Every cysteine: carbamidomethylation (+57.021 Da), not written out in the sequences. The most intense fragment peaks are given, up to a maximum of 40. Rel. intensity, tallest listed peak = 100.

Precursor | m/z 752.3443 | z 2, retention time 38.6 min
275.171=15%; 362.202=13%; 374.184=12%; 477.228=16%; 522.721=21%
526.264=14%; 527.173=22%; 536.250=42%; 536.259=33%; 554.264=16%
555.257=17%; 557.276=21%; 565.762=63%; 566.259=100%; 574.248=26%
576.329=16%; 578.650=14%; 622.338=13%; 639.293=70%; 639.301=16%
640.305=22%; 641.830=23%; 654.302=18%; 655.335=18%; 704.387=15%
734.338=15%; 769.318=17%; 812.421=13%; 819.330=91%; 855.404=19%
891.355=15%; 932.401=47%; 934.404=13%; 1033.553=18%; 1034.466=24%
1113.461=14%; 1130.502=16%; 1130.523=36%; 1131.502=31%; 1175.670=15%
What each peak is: y2 +QK 275.171, y3 +S 362.202, y4 +D 477.228, y6 +Y[+79.9663]V 819.330, y7 +I 932.401, y9 +PT 1130.523, y9++ 565.762, y10++ +F 639.293, b5-H2O 554.264, int. PTIY[+79.9663]VD 769.318
Candidate peptides:
1. EPFPTIY[+79.9663]VDSQK [99%]
Mods: phosphorylation on Y7
Molecular formula: C66H99N14O24P
Theoretical neutral mass: 1502.6694 Da
Precursor mass error: +3.1 ppm
Share of listed intensity explained: 37%
From protein: Asparagine--tRNA ligase, cytoplasmic (NARS1, O43776)
Protein's organism: Homo sapiens
Residues the ladder does not order: E1-P2, P4-T5, Y7-V8, Q11-K12

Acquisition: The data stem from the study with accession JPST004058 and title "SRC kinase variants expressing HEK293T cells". Organism of origin: Homo sapiens. Sample conditions: strain: HEK293T; material: cell lysate; extract: TiO2 phosphopeptide enrichment. Proteins were proteolysed with trypsin.